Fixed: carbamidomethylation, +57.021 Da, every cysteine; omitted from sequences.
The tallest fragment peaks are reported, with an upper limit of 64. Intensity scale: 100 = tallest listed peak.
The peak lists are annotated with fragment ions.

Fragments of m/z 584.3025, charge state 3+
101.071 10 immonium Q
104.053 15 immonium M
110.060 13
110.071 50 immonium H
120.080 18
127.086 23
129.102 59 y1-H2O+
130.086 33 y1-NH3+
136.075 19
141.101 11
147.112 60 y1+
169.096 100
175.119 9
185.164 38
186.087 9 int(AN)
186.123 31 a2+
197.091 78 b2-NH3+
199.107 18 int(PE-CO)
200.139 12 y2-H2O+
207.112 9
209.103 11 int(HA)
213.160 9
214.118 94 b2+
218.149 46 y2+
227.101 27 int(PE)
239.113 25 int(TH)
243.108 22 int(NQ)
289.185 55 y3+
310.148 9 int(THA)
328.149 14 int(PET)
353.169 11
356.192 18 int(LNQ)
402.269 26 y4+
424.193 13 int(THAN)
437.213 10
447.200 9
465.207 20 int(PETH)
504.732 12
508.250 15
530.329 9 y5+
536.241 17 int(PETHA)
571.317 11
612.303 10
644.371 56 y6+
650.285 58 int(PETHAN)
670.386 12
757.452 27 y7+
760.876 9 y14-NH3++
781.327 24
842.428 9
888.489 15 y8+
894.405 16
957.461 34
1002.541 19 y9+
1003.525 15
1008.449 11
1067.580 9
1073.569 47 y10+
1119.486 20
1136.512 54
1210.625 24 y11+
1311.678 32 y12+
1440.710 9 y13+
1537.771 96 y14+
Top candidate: VNPETHANMLNQLAAK, probability 99%
PTMs: none
Formula: C74H123N23O24S
Mass error: +1.4 ppm
Explained intensity: 69%
Neutral mass: 1749.886 Da
Order not shown by the fragments: V1-N2

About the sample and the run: The peptides come from proteins digested with trypsin. MS/MS acquired on Q Exactive. Processing: isotope clusters collapsed and converted to charge 1; other peaks left as measured.